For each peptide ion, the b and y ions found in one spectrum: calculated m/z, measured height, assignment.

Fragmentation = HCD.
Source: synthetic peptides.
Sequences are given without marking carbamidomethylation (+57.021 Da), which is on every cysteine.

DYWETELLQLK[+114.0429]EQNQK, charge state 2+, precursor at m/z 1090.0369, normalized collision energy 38
147.113	12	y1
275.171	16	y2
279.098	46	b2
389.214	53	y3
465.177	73	b3
517.273	59	y4
594.219	49	b4
646.315	100	y5
695.267	20	b5
824.310	18	b6
888.453	96	y6
937.394	18	b7
1001.537	71	y7
1129.596	37	y8
1242.680	54	y9
1355.764	25	y10
1484.807	16	y11
1585.854	9	y12

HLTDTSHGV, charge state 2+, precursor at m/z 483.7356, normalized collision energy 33
118.086	2	y1
175.108	6	y2
251.150	100	b2
312.167	55	y3
352.198	6	b3
396.685	21	b7 2+
399.199	13	y4
425.196	23	b8 2+
467.225	13	b4
500.246	16	y5
568.273	5	b5
615.273	7	y6
655.305	44	b6
716.321	66	y7
829.405	38	y8

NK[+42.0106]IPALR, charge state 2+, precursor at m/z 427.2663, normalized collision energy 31
175.119	9	y1
228.650	3	y4 2+
285.156	52	b2
288.203	1	y2
359.240	2	y3
370.245	1	y6 2+
398.240	8	b3
456.293	100	y4
569.377	44	y5
739.482	3	y6

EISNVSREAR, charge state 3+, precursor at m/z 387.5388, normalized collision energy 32
175.119	25	y1
243.134	2	b2
246.156	30	y2
266.154	3	y4 2+
309.670	25	y5 2+
359.204	32	y6 2+
375.199	5	y3
416.225	19	y7 2+
459.741	100	y8 2+
516.283	7	y9 2+

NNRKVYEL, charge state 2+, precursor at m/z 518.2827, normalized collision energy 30
132.102	16	y1
261.145	20	y2
306.682	8	b5 2+
385.194	11	b3
388.214	30	b6 2+
424.208	20	y3
452.735	100	b7 2+
461.261	10	y7 2+
513.289	26	b4
612.358	78	b5
775.421	61	b6
904.464	15	b7

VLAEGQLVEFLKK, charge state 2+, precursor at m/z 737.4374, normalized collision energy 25
147.113	11	y1
213.160	48	b2
275.208	13	y2
284.197	21	b3
388.292	7	y3
413.239	14	b4
470.261	3	b5
531.321	6	y9 2+
535.360	13	y4
595.843	15	y10 2+
598.320	9	b6
631.361	100	y11 2+
664.403	20	y5
687.903	39	y12 2+
711.404	11	b7
763.471	20	y6
810.472	7	b8
876.555	21	y7
939.515	4	b9
1004.614	9	y8
1061.635	47	y9
1086.583	5	b10
1190.678	24	y10
1199.667	6	b11
1261.715	54	y11
1327.762	2	b12

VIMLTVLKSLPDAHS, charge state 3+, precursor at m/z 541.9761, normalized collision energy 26
106.050	2	y1
213.160	22	b2
243.109	2	y2
263.616	2	y5 2+
314.146	6	y3
344.200	3	b3
526.226	13	y5
533.798	3	y10 2+
558.332	2	b5
584.322	12	y11 2+
640.864	17	y12 2+
706.384	100	y13 2+
726.342	5	y7
762.926	17	y14 2+
854.437	3	y8
967.521	2	y9
985.611	2	b9

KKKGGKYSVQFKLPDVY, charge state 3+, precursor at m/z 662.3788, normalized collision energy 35
129.102	100	b2 2+
182.081	62	y1
257.197	25	b2
281.150	16	y2
314.219	3	b6 2+
385.292	6	b3
395.750	5	b7 2+
439.266	7	b8 2+
442.314	1	b4
488.801	12	b9 2+
493.229	30	y4
552.830	9	b10 2+
554.805	2	y9 2+
606.313	7	y5
626.364	14	b11 2+
627.430	7	b6
690.411	15	b12 2+
734.408	4	y6
746.954	26	b13 2+
790.493	5	b7
795.480	1	b14 2+
800.922	2	y14 2+
852.993	12	b15 2+
864.970	6	y15 2+
877.525	3	b8
881.477	6	y7
902.528	6	b16 2+
929.017	1	y16 2+
976.594	7	b9
1009.535	2	y8
1104.652	5	b10
1108.604	6	y9
1195.636	1	y10
1251.721	5	b11
1379.816	1	b12
1492.900	1	b13

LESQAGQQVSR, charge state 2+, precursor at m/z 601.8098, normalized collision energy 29
175.119	3	y1
243.134	44	b2
330.166	12	b3
373.201	2	y7 2+
437.230	2	y8 2+
480.746	17	y9 2+
489.278	18	y4
545.268	6	y10 2+
586.283	2	b6
617.337	34	y5
745.395	17	y7
873.454	30	y8
960.486	100	y9
1089.528	11	y10

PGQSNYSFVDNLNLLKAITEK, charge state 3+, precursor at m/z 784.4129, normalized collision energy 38
147.113	83	y1
155.081	36	b2
276.155	30	y2
283.140	87	b3
370.172	36	b4
377.203	100	y3
458.297	4	y8 2+
484.215	39	b5
490.287	37	y4
515.319	12	y9 2+
561.324	98	y5
647.278	55	b6
686.396	5	y12 2+
689.419	84	y6
734.310	26	b7
735.930	6	y13 2+
802.503	62	y7
881.379	39	b8
895.957	22	b16 2+
915.587	40	y8
980.447	24	b9
1029.630	47	y9
1095.474	36	b10
1127.589	5	y20 2+
1142.714	7	y10
1209.517	27	b11
1256.757	5	y11
1371.784	18	y12

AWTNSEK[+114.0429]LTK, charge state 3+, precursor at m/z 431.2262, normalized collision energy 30
147.113	56	y1
248.160	64	y2
258.124	74	b2
302.195	3	y4 2+
359.171	7	b3
361.245	39	y3
410.232	8	y6 2+
467.254	13	y7 2+
517.777	25	y8 2+
560.246	4	b5
603.382	69	y4
610.817	5	y9 2+
732.425	26	y5
819.457	100	y6
933.500	33	y7
1034.548	12	y8